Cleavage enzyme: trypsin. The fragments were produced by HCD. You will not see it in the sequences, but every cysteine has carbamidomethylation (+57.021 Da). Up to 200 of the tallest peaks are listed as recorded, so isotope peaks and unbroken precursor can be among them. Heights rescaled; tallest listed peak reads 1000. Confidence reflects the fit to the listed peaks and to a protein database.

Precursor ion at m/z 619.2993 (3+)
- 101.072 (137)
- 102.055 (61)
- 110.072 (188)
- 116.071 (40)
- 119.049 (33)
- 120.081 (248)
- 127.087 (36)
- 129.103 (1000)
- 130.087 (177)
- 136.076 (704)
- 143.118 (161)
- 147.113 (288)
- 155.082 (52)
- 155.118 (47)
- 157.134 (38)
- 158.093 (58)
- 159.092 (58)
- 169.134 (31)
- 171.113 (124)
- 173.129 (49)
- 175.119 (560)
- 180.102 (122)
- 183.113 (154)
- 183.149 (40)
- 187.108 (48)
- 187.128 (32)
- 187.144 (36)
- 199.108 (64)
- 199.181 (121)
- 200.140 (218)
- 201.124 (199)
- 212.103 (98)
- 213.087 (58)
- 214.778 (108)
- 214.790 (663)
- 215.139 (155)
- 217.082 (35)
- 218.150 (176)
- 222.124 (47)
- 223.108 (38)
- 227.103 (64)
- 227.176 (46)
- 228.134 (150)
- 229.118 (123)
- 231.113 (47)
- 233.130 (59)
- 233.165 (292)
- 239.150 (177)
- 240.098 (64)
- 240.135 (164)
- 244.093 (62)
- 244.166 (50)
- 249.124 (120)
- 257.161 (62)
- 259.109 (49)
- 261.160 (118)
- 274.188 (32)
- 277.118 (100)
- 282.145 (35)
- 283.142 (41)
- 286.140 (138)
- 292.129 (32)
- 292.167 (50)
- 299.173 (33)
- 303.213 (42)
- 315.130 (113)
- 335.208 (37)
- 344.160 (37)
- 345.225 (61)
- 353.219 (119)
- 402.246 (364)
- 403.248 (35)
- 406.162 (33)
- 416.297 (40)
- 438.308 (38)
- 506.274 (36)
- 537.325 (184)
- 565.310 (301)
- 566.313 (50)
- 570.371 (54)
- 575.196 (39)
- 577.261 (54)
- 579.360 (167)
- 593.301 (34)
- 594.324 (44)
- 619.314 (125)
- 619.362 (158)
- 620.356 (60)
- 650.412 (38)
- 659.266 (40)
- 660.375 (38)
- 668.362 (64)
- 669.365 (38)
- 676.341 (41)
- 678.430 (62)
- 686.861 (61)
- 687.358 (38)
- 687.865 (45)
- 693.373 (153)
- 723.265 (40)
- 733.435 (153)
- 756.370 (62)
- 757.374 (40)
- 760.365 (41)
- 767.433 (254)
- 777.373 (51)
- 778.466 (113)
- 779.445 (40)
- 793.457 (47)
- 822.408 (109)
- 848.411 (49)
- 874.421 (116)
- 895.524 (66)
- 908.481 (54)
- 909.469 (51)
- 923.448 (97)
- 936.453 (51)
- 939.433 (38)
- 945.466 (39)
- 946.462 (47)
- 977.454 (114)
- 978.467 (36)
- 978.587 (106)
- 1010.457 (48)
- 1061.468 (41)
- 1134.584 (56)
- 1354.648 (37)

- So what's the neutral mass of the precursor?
  Take the m/z, subtract 1.00728, multiply what remains by 3, and you get 1854.876 Da.

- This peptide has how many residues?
  The peptide has 16 residues.

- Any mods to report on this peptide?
  No, none to report.

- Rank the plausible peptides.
  VADLTEQYNEQYGAVR - confident

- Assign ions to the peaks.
  imm Y = 136.076, y1 = 175.119, y4 = 402.246, y5 = 565.310, a2 = 143.118, y6 = 693.373, internal GAV = 228.134, b3 = 286.140, imm Q = 101.072, b2 = 171.113, y7 = 822.408, y2-NH3 = 257.161, y3 = 345.225, imm E = 102.055, y1-NH3 = 158.093, y8 = 936.453, y13-NH3++ = 777.373, y5 isotope = 566.313, y6-NH3 = 676.341, y4 isotope = 403.248, y2 = 274.188, internal YGA = 292.129

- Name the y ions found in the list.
  y1, y2, y3, y4, y5, y6, y7 and y8.

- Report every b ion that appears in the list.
  b2 and b3.